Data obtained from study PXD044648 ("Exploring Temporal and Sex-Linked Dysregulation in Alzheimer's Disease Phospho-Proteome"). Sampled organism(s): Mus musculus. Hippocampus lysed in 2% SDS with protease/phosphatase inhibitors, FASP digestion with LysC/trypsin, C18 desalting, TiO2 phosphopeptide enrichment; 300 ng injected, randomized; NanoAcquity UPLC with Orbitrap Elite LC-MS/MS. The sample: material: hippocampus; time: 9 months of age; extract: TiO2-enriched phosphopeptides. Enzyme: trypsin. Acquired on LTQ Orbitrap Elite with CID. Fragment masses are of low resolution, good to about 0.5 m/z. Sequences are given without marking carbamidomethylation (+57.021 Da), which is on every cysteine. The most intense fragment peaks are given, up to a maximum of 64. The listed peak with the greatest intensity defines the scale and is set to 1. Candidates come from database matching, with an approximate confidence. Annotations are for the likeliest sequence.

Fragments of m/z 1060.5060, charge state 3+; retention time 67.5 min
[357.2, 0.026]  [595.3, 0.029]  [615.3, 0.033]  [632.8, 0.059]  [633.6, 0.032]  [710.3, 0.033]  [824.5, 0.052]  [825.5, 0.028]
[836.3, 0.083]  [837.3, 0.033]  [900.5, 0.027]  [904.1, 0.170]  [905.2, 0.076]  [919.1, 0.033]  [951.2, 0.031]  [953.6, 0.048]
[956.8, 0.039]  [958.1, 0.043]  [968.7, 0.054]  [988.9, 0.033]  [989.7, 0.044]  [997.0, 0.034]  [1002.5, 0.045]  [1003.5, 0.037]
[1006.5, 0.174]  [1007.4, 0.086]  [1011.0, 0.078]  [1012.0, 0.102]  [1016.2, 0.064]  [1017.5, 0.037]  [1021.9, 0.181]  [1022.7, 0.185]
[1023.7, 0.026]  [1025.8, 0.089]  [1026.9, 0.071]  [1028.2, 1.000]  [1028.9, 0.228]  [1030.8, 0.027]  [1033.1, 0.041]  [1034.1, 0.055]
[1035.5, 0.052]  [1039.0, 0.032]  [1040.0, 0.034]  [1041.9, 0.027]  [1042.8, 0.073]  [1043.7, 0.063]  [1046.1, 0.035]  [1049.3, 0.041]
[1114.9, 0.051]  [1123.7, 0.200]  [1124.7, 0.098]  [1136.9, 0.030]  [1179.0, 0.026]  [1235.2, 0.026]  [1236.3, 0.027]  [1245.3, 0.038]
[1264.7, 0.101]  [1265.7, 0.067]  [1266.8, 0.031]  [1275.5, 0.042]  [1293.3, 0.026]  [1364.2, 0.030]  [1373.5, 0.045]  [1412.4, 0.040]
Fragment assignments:
ion	m/z
y3	357.2
y7	824.5
y8	953.6
y11	1264.7
y16++	904.1
y18++	1025.8
y20++	1123.7
y23++	1293.3
b5	595.3
b6	710.3
b12	1373.5
b27+++	1012.0
b8-H3PO4	836.3
b12-H3PO4	1275.5
b18-H3PO4++	958.1
prec-H3PO4+++	1028.2
y7 13C	825.5
b8-H3PO4 13C	837.3
y11 13C	1265.7
Best candidate: ITNHEDGS[Phospho]PVNEPNETTPLTEPEKLPLK - 90%
Calculated mass: 3178.5071 Da
Error: -3.4 ppm
Cleavages seen: 10 of 27
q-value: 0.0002
From protein: Neural cell adhesion molecule 2 (Ncam2, O35136)
Organism: Mus musculus
Measured neutral mass: 3178.496 Da
Stretches of unproven order: I1-E5, G7-S8, P9-V10, N11-E12, P13-T17, P18-T20, P22-L25, P26-L27